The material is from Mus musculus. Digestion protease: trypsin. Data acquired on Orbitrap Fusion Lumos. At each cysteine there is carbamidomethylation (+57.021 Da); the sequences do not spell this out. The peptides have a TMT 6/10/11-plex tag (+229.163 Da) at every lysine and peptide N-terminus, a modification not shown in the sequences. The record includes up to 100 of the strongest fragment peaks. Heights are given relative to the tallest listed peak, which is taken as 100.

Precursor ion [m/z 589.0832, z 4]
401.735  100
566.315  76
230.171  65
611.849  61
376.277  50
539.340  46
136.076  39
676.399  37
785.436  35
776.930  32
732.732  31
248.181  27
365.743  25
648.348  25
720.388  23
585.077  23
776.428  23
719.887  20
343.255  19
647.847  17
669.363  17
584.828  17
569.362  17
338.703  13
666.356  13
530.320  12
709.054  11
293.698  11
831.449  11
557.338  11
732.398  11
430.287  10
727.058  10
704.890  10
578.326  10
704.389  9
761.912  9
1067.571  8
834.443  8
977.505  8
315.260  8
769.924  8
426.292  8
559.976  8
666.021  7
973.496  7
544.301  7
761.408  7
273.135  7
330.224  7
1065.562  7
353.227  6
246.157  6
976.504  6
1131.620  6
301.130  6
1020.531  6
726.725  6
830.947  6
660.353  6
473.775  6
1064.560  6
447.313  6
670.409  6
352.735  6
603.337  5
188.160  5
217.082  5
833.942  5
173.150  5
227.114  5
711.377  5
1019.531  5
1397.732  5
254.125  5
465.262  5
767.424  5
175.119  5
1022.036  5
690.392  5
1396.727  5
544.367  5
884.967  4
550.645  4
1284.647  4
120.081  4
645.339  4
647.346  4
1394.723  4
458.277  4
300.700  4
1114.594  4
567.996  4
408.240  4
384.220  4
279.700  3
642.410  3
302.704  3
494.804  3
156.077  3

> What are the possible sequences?
LSRTDLTDYLNRHYK, probability 0.99

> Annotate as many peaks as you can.
136.076 is immonium Y, 217.082 is internal TD, 230.171 is whole tag, 273.135 is internal HY-CO, 293.698 is b_3++, 301.130 is internal HY, 315.260 is a_1, 338.703 is y_3++, 343.255 is b_1, 376.277 is y_1, 401.735 is b_5++, 408.240 is y_7+++, 430.287 is b_2, 458.277 is b_6++, 465.262 is y_5-NH3++, 473.775 is y_5++, 530.320 is y_6++, 539.340 is y_2, 559.976 is b_12+++, 566.315 is b_8++, 569.362 is b_3-NH3, 584.828 is parent-NH3++++, 585.077 is parent-NH3++++ isotope, 603.337 is y_7-NH3++, 611.849 is y_7++, 647.847 is b_9++, 648.348 is b_9++ isotope, 660.353 is y_8-H2O++, 669.363 is y_8++, 670.409 is b_4-NH3, 676.399 is y_3, 704.389 is b_10++, 704.890 is b_10++ isotope, 711.377 is y_9-NH3++, 719.887 is y_9++, 720.388 is y_9++ isotope, 761.408 is b_11++, 761.912 is b_11++ isotope, 767.424 is y_10-H2O++, 776.428 is y_10++, 776.930 is y_10++ isotope, 785.436 is b_5-NH3, 830.947 is b_12-NH3++, 831.449 is b_12-NH3++ isotope, 833.942 is y_11++, 834.443 is y_11++ isotope, 1114.594 is b_8-NH3, 1131.620 is b_8

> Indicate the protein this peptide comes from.
Cytochrome b-c1 complex subunit 1, mitochondrial (Uqcrc1, Q9CZ13), residues 211 to 225.